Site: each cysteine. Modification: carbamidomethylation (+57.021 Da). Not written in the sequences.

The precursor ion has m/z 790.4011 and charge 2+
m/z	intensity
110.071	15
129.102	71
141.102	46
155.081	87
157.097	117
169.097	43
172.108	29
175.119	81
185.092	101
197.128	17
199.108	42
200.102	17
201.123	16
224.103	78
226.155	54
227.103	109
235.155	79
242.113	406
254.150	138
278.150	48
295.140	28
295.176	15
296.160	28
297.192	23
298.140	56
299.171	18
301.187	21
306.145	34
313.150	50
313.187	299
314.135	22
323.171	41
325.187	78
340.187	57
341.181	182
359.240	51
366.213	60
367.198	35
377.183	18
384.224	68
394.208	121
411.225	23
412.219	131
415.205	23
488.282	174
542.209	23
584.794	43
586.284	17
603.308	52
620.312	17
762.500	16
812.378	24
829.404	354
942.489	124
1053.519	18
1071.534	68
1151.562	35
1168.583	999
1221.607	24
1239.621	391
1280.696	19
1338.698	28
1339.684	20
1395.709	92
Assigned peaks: 175.119 = y1 +R; 359.240 = y3 +AI; 488.282 = y4 +E; 603.308 = y5 +D; 829.404 = y7 +PE; 415.205 = y7^2; 942.489 = y8 +L; 1071.534 = y9 +E; 1168.583 = y10 +P; 584.794 = y10^2; 1239.621 = y11 +A; 620.312 = y11^2; 1338.698 = y12 +V; 1395.709 = y13 +G; 185.092 = b2 +SP; 242.113 = b3 +G; 341.181 = b4 +V; 412.219 = b5 +A; 586.284 = y5-NH3; 812.378 = y7-NH3; 1053.519 = y9-H2O; 1151.562 = y10-NH3; 1221.607 = y11-H2O; 224.103 = b3-H2O; 323.171 = b4-H2O; 394.208 = b5-H2O; 157.097 = a2; 313.187 = a4; 384.224 = a5; 141.102 = int(AP-CO); 155.081 = int(PG); 169.097 = int(AP); 199.108 = int(PE-CO); 227.103 = int(PE); 254.150 = int(PGV); 298.140 = int(APE); 325.187 = int(PGVA); 340.187 = int(PEL); 411.225 = int(APEL); 542.209 = int(PEDEA)
Possible identities:
- SPGVAPELPEDEAIR 0.99
Modifications: none; Precursor mass error: -0.8 ppm; Backbone bonds with an ion: 11 of 14; Residues whose order the peaks leave open: S1-P2, P9-E10, A13-I14

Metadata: The sample was obtained from Homo sapiens. Peptides were fragmented with HCD.